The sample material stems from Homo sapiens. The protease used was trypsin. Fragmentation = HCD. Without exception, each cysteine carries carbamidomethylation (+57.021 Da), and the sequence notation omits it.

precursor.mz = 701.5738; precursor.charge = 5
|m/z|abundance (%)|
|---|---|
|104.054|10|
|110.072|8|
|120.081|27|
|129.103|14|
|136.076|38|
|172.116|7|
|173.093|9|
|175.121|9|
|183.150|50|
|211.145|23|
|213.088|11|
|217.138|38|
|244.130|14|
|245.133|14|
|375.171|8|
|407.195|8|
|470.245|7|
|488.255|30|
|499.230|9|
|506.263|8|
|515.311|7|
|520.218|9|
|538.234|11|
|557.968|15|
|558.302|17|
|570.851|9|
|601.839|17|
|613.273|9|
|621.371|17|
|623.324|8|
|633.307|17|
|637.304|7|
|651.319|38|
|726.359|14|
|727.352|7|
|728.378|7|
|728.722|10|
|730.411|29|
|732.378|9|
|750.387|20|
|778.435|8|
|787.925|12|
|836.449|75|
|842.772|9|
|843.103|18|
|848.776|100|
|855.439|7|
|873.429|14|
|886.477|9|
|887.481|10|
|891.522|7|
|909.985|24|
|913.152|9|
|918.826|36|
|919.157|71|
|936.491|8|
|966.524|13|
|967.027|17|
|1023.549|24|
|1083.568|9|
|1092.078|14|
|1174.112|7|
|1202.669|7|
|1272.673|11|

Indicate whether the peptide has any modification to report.
None.

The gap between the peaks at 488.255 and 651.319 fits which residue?
The peaks are 163.064 apart, matching tyrosine (Y) with residue mass 163.063.

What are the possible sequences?
MITAAYVPLPTYHNLFPDSMTATQLLVPSRR
Probability: 99%

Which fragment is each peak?
y22^3 848.776; y15^2 836.449; y24^3 iso1 919.157; internal PL-CO 183.150; b6 651.319; Imm-Y 136.076; a2 217.138; y24^3 918.826; b5 488.255; y13^2 730.411; Imm-F 120.081; y16^2 909.985; y18^2 1023.549; internal PL 211.145; b7 750.387; y17^2 iso1 967.027; y15^3 iso1 558.302; y11^2 621.371; b6-H2O 633.307; y15^3 557.968; b2 245.133; internal PTYHNL 726.359; y19^2 1092.078; internal TAA 244.130; y17^2 966.524; y14^2 787.925; internal PD 213.088; y22^2 1272.673; Imm-M 104.054; internal TA 173.093; y19-NH3^2 1083.568; b7-H2O 732.378; y1 175.121; y23^3 886.477; y10^2 570.851; internal PTYH 499.230; internal PTYHN 613.273; internal TAAY 407.195; a6 623.324; Imm-H 110.072; y19^3 728.378; b5-H2O 470.245; y4 515.311

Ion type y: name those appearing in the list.
y1, y4, y10, y11, y13, y14, y15, y16, y17, y18, y19, y22, y23 and y24.

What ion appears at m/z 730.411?
The signal at m/z 730.411 is annotated y13^2: the last 13 residues (SMTATQLLVPSRR), charge 2+.

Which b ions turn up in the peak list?
b2, b5, b6 and b7.

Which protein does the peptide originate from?
RNA-binding protein 39 (RBM39, Q14498), residues 500 to 530.